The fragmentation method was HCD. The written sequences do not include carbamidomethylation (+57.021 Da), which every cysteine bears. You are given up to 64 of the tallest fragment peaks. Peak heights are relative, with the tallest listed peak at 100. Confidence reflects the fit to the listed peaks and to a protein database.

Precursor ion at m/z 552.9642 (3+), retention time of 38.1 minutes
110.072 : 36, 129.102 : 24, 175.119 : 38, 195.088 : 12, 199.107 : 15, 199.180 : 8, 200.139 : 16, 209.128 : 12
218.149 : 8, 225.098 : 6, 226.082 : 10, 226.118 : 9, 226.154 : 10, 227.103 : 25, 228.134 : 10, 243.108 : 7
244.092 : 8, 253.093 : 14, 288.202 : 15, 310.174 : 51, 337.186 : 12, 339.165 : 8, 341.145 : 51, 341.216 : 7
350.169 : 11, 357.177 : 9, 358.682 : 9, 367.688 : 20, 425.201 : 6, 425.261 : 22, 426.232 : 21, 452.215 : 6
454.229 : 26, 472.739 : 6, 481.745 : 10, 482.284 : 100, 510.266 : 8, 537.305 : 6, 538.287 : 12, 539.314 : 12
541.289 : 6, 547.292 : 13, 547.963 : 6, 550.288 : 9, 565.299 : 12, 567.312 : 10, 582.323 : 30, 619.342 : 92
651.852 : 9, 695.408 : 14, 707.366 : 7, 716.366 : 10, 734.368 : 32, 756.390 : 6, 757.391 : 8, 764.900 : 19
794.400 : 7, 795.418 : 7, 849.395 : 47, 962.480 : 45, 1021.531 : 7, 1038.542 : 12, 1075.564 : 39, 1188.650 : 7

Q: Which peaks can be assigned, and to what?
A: 175.119 = y1 +R | 288.202 = y2 +I | 425.261 = y3 +H | 482.284 = y4 +G | 619.342 = y5 +H | 310.174 = y5 2+ | 734.368 = y6 +D | 367.688 = y6 2+ | 849.395 = y7 +D | 425.201 = y7 2+ | 962.480 = y8 +L | 481.745 = y8 2+ | 1075.564 = y9 +L | 538.287 = y9 2+ | 1188.650 = y10 +I | 651.852 = y11 2+ +N | 716.366 = y12 2+ +E | 764.900 = y13 2+ +P | 510.266 = y13 3+ | 226.154 = b2 +KP | 582.323 = b5 +ENI | 695.408 = b6 +L | 1038.542 = b9 +LDD | 358.682 = y6-H2O 2+ | 472.739 = y8-H2O 2+ | 707.366 = y12-H2O 2+ | 756.390 = y13-NH3 2+ | 209.128 = b2-NH3 | 337.186 = b3-H2O | 452.215 = b4-NH3 | 226.118 = b4-H2O 2+ | 565.299 = b5-NH3 | 547.292 = precursor-NH3 3+ | 195.088 = internal-HG | 199.107 = internal-PE-CO | 200.139 = internal-NI-CO | 225.098 = internal-DH-CO | 226.082 = internal-EN-H2O | 227.103 = internal-PE | 228.134 = internal-NI | 244.092 = internal-EN | 253.093 = internal-DH | 339.165 = internal-ENI-H2O | 341.145 = internal-PEN | 341.216 = internal-NIL | 357.177 = internal-ENI | 454.229 = internal-PENI | 567.312 = internal-PENIL | 110.072 = imm. H

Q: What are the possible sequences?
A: {"KPENILLDDHGHIR": "99%"}